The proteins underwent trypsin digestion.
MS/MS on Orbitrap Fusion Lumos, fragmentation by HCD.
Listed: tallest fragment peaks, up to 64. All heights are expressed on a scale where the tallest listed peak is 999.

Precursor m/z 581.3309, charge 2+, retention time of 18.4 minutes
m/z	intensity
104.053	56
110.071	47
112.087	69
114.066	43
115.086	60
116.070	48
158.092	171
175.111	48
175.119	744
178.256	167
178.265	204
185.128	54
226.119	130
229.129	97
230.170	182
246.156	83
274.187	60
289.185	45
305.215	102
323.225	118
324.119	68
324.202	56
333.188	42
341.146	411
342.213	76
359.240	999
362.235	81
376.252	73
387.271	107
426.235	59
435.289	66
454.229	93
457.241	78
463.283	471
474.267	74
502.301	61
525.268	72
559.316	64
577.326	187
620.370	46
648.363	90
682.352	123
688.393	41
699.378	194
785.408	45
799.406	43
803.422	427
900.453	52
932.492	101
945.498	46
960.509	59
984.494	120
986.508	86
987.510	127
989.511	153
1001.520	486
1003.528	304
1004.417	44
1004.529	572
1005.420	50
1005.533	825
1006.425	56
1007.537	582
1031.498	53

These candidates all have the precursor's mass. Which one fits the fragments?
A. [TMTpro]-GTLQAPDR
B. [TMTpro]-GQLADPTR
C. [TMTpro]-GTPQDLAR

C ([TMTpro]-GTPQDLAR). How many b and y ions does each candidate match? 4 for A, 2 for B and 9 for C.

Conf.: 0.99
Interpreted peaks: y3 (359.240), y1 (175.119), b2 (463.283), b5 (803.422), internal PQD (341.146), y6 (699.378), y1-NH3 (158.092), y6-NH3 (682.352), cleaved tag (305.215), y2-NH3 (229.129), internal PQDL (454.229), y2 (246.156), b1 (362.235), y4-NH3 (457.241), y3-NH3 (342.213), y4 (474.267), internal PQDLA (525.268), imm R-NH3 (112.087), a2 (435.289), b5-H2O (785.408), b4 (688.393)